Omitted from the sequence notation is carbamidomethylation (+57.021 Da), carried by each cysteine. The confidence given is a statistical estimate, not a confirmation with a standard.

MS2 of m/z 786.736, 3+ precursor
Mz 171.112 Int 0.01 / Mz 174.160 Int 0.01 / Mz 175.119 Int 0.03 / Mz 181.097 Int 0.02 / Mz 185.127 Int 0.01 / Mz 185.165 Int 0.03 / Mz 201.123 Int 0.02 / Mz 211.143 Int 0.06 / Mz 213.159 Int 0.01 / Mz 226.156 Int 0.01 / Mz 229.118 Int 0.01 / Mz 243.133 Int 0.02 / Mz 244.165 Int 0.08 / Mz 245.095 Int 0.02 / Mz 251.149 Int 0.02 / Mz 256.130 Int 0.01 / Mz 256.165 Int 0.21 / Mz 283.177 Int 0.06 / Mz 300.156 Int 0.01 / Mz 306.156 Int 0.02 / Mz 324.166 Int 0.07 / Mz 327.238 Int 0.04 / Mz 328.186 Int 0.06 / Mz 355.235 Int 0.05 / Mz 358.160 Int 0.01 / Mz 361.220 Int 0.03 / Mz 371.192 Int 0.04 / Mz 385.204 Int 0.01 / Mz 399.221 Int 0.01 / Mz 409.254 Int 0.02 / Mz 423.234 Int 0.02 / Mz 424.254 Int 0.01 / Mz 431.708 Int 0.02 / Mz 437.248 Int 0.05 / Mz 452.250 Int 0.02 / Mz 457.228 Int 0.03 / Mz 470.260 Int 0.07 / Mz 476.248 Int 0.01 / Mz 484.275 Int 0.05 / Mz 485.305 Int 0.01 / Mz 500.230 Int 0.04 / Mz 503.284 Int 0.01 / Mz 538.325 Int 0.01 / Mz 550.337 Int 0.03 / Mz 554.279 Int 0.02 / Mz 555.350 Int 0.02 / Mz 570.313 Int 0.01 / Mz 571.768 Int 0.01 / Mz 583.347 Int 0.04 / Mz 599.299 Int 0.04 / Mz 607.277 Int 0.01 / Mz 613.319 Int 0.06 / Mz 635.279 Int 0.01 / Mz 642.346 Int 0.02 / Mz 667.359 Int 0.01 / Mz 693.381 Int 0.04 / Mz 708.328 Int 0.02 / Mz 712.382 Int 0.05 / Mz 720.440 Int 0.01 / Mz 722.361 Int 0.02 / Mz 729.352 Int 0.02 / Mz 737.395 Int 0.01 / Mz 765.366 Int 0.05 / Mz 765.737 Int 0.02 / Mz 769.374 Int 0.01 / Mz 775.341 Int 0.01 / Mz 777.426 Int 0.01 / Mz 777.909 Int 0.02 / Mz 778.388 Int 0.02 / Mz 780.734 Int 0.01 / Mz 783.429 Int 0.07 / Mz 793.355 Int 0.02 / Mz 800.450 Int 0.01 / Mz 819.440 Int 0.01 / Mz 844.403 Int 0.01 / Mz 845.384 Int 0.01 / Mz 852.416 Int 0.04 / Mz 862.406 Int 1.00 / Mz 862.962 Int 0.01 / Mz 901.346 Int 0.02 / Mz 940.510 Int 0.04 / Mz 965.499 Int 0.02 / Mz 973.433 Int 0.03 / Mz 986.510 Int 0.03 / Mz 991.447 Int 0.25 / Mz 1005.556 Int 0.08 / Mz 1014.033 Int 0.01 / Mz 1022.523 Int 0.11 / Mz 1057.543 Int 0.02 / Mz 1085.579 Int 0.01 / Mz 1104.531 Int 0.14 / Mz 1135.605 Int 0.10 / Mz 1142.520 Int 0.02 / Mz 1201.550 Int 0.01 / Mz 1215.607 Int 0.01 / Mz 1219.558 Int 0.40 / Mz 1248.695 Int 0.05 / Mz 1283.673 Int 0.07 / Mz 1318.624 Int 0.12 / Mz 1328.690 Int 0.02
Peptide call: M[Oxidation]PSFGVSAPGKPTVDASLDVAAPK, 90%
Theoretical neutral mass: 2357.1937 Da
Bond coverage: 12 of 23
Protein: Protein AHNAK2 isoform X2 (Ahnak2, A0A9J7FZR3)
Taxon: Cricetulus griseus
Measured neutral mass: 2357.186 Da
Residues whose order the peaks leave open: M1-P2, G5-V6, S7-A8, P9-K11, P12-T13, D15-A16, S17-D19, V20-A21, P23-K24
Fragment matches: 244.165 [y2], 485.305 [y5], 800.450 [y8], 986.510 [y10], 1085.579 [y11], 1283.673 [y13], 642.346 [y13^2], 783.429 [y16^2], 940.510 [y20^2], 1014.033 [y21^2], 1057.543 [y22^2], 245.095 [b2], 635.279 [b6], 793.355 [b8], 1022.523 [b21^2], 226.156 [y2-H2O], 181.097 [b2-CH4SO], 729.352 [b8-CH4SO], 775.341 [b8-H2O], 780.734 [p-H2O^3]
Apparently also in the isolation window: AALVDLEPGTMDSVR/2 at m/z 787.39, with 175.119 [y1], 256.165 [b3], 355.235 [b4], 361.220 [y3], 470.260 [b5], 708.328 [y6], 712.382 [b7], 862.406 [y8], 991.447 [y9], 1104.531 [y10], 1219.558 [y11], 1318.624 [y12]

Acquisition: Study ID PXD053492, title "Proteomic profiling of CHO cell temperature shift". The sample originates from Cricetulus griseus. The study asks how lowering culture temperature changes the proteome of a monoclonal antibody-producing CHO-K1 cell line. Shake-flask cultures were grown at 37 °C, and after 48 h some flasks were shifted to 31 °C while the others stayed at 37 °C. Cells were sampled for label-free LC-MS/MS proteomics. Sample details: strain: CHO-K1 (monoclonal antibody producing); material: cells; medium: SFM-II; treatment: temperature shift to 31 °C. Proteolytic enzyme: trypsin. MS2 spectra: HCD, acquired on Orbitrap Eclipse.